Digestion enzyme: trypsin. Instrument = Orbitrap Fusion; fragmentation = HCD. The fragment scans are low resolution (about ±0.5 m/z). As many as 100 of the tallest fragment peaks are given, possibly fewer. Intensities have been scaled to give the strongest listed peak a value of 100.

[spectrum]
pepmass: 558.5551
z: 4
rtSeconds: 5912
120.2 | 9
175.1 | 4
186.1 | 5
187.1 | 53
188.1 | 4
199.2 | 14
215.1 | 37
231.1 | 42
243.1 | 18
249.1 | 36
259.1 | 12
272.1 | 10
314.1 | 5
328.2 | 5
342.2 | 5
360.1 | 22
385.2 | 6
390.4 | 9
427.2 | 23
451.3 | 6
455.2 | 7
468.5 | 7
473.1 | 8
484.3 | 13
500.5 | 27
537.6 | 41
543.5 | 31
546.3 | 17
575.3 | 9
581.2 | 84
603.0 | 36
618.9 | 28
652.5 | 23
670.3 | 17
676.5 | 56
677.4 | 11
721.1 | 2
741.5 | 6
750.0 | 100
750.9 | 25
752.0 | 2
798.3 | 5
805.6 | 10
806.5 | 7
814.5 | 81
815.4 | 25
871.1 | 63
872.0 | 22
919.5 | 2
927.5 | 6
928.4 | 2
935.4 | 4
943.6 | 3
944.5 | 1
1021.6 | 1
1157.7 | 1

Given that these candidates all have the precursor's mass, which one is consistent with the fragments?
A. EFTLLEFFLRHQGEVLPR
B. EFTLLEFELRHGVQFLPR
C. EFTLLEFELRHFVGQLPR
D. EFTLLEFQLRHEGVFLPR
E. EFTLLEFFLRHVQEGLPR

(A)
Tally of matched b and y ions: 22 for A, 14 for B, 14 for C, 14 for D and 19 for E.

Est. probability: 99%
Matched peaks:
immonium F	120.2
y1	175.1
y4^2	243.1
a2	249.1
b2-H2O	259.1
y2	272.1
b3-H2O	360.1
y3	385.2
y11^3	451.3
y8^2	468.5
y4	484.3
y12^3	500.5
y13^3	543.5
y9^2	546.3
y14^3	581.2
y10^2	603.0
y15^3	618.9
y16^3 or y6-H2O	652.5
y6	670.3
y11^2	676.5
y12^2	750.0
y7	798.3
y13-H2O^2	805.6
y13^2	814.5
y14^2	871.1
y15^2	927.5
y8	935.4